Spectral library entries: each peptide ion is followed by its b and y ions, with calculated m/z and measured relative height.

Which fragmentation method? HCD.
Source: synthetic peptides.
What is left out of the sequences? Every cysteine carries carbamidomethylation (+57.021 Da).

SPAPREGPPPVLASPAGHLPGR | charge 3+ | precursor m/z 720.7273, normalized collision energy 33
175.119 / 60 = y1 | 185.092 / 110 = b2 | 232.140 / 19 = y2 | 256.129 / 77 = b3 | 290.172 / 42 = y5 2+ | 318.682 / 51 = y6 2+ | 329.193 / 328 = y3 | 348.177 / 17 = b7 2+ | 353.182 / 34 = b4 | 354.201 / 43 = y7 2+ |
396.704 / 290 = b8 2+ | 402.727 / 504 = y8 2+ | 442.277 / 101 = y4 | 445.230 / 779 = b9 2+ | 446.243 / 312 = y9 2+ | 481.762 / 37 = y10 2+ | 493.756 / 443 = b10 2+ | 538.304 / 98 = y11 2+ | 543.291 / 656 = b11 2+ | 579.336 / 63 = y5 |
599.833 / 302 = b12 2+ | 635.351 / 113 = b13 2+ | 636.358 / 192 = y6 | 636.365 / 192 = y13 2+ | 638.326 / 19 = b6 | 678.867 / 51 = b14 2+ | 684.891 / 45 = y14 2+ | 695.347 / 128 = b7 | 707.395 / 151 = y7 | 792.400 / 80 = b8 |
804.448 / 999 = y8 | 859.952 / 36 = b18 2+ | 889.453 / 32 = b9 | 891.480 / 505 = y9 | 916.494 / 40 = b19 2+ | 953.026 / 44 = y19 2+ | 962.517 / 419 = y10 | 986.505 / 20 = b10 | 1075.601 / 196 = y11 | 1085.574 / 323 = b11 |
1174.669 / 44 = y12 | 1198.658 / 71 = b12 | 1269.695 / 65 = b13 | 1271.722 / 105 = y13 | 1356.727 / 101 = b14 | 1368.775 / 21 = y14

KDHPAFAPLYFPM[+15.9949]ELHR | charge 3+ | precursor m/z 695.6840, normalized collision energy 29
175.119 / 138 = y1 | 244.129 / 22 = b2 | 312.178 / 48 = y2 | 351.174 / 9 = y5 2+ | 381.188 / 77 = b3 | 384.195 / 71 = b7 2+ | 399.700 / 576 = y6 2+ | 425.262 / 37 = y3 | 432.722 / 240 = b8 2+ | 473.234 / 175 = y7 2+ |
478.241 / 11 = b4 | 489.264 / 177 = b9 2+ | 549.278 / 17 = b5 | 554.305 / 62 = y4 | 554.766 / 26 = y8 2+ | 570.795 / 205 = b10 2+ | 644.330 / 63 = b11 2+ | 659.834 / 71 = y10 2+ | 692.856 / 13 = b12 2+ | 695.353 / 999 = y11 2+ |
701.340 / 69 = y5 | 767.383 / 192 = b7 | 798.393 / 716 = y6 | 852.932 / 22 = y14 2+ | 864.436 / 20 = b8 | 921.461 / 19 = y15 2+ | 945.461 / 152 = y7 | 977.520 / 204 = b9 | 1108.524 / 99 = y8 | 1140.584 / 178 = b10 |
1221.609 / 23 = y9 | 1287.652 / 66 = b11 | 1318.661 / 25 = y10

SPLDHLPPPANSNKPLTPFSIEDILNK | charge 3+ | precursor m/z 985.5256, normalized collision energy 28
131.081 / 9 = y2 2+ | 147.113 / 73 = y1 | 185.092 / 72 = b2 | 261.156 / 204 = y2 | 298.176 / 33 = b3 | 374.240 / 133 = y3 | 413.203 / 114 = b4 | 429.229 / 34 = b8 2+ | 487.324 / 132 = y4 | 513.274 / 28 = b10 2+ |
550.262 / 352 = b5 | 570.296 / 33 = b11 2+ | 588.319 / 28 = y10 2+ | 602.351 / 67 = y5 | 613.812 / 36 = b12 2+ | 663.346 / 999 = b6 | 731.393 / 67 = y6 | 734.881 / 47 = b14 2+ | 743.911 / 32 = y13 2+ | 760.399 / 129 = b7 |
857.452 / 50 = b8 | 890.473 / 61 = b17 2+ | 931.509 / 46 = y8 | 954.504 / 82 = b9 | 1012.534 / 28 = b19 2+ | 1025.542 / 67 = b10 | 1056.050 / 21 = b20 2+ | 1078.578 / 27 = y9 | 1098.089 / 86 = y20 2+ | 1139.584 / 102 = b11 |
1146.615 / 433 = y21 2+ | 1175.631 / 248 = y10 | 1203.157 / 42 = y22 2+ | 1226.616 / 73 = b12 | 1234.626 / 57 = b23 2+ | 1276.678 / 48 = y11 | 1291.168 / 30 = b24 2+ | 1340.659 / 47 = b13 | 1389.762 / 32 = y12 | 1468.754 / 44 = b14 |
1486.815 / 315 = y13

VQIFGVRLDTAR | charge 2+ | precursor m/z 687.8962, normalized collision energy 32
175.119 / 466 = y1 | 228.134 / 718 = b2 | 246.156 / 37 = y2 | 341.218 / 172 = b3 | 347.204 / 999 = y3 | 444.257 / 16 = y8 2+ | 462.231 / 45 = y4 | 488.287 / 14 = b4 | 517.791 / 21 = y9 2+ | 545.308 / 19 = b5 |
574.333 / 95 = y10 2+ | 575.315 / 81 = y5 | 638.362 / 96 = y11 2+ | 644.377 / 16 = b6 | 731.416 / 17 = y6 | 800.478 / 47 = b7 | 887.506 / 16 = y8 | 913.562 / 15 = b8 | 1028.589 / 843 = b9 | 1034.574 / 36 = y9 |
1129.636 / 56 = b10 | 1200.674 / 163 = b11

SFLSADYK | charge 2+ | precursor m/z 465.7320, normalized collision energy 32
147.113 / 280 = y1 | 235.108 / 531 = b2 | 310.176 / 738 = y2 | 348.192 / 40 = b3 | 425.203 / 165 = y3 | 496.240 / 168 = y4 | 583.272 / 759 = y5 | 696.356 / 999 = y6 | 843.425 / 41 = y7

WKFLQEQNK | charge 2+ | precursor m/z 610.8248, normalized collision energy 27
147.113 / 34 = y1 | 261.156 / 63 = y2 | 315.182 / 206 = b2 | 389.214 / 57 = y3 | 453.738 / 5 = y7 2+ | 462.250 / 128 = b3 | 480.751 / 3 = b7 2+ | 517.785 / 216 = y8 2+ | 518.257 / 115 = y4 | 537.772 / 3 = b8 2+ |
575.334 / 40 = b4 | 646.315 / 158 = y5 | 703.393 / 25 = b5 | 759.400 / 240 = y6 | 832.435 / 20 = b6 | 906.468 / 999 = y7 | 960.494 / 25 = b7 | 1034.563 / 75 = y8 | 1074.537 / 22 = b8

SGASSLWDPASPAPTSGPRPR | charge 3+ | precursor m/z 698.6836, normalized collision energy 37
145.061 / 82 = b2 | 175.119 / 25 = y1 | 216.098 / 82 = b3 | 272.172 / 39 = y2 | 303.130 / 29 = b4 | 390.162 / 15 = b5 | 434.243 / 57 = y8 2+ | 469.762 / 10 = y9 2+ | 503.246 / 15 = b6 | 518.288 / 129 = y10 2+ |
525.326 / 5 = y4 | 561.804 / 90 = y11 2+ | 582.347 / 10 = y5 | 597.323 / 39 = y12 2+ | 645.849 / 999 = y13 2+ | 669.379 / 9 = y6 | 689.325 / 8 = b7 | 703.363 / 54 = y14 2+ | 770.427 / 3 = y7 | 796.402 / 63 = y15 2+ |
804.352 / 6 = b8 | 852.944 / 17 = y16 2+ | 867.480 / 45 = y8 | 896.460 / 26 = y17 2+ | 938.517 / 14 = y9 | 939.977 / 15 = y18 2+ | 1035.569 / 48 = y10 | 1122.601 / 13 = y11 | 1193.639 / 7 = y12 | 1290.691 / 7 = y13

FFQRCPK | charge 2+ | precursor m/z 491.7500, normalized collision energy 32
147.113 / 52 = y1 | 244.166 / 290 = y2 | 290.156 / 3 = b4 2+ | 295.144 / 154 = b2 | 344.682 / 158 = y5 2+ | 370.171 / 90 = b5 2+ | 404.196 / 106 = y3 | 418.216 / 999 = y6 2+ | 423.203 / 38 = b3 | 560.297 / 228 = y4 |
579.304 / 150 = b4 | 688.356 / 837 = y5 | 739.334 / 233 = b5 | 835.424 / 340 = y6